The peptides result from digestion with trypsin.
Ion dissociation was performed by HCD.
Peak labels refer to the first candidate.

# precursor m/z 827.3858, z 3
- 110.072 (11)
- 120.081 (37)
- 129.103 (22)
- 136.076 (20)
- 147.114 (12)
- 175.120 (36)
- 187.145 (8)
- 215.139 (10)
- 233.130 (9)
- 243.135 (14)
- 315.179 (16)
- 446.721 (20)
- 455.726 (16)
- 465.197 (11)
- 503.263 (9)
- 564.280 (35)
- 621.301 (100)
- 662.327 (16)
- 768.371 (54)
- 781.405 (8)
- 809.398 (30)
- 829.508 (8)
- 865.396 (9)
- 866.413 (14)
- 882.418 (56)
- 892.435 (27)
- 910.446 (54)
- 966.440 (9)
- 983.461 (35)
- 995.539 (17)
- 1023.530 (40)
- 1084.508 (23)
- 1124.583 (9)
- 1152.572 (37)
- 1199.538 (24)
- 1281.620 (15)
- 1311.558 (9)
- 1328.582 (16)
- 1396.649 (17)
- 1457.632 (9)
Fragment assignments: no assignments
Best candidate: no peptide assigned
Measured neutral mass: 2479.136 Da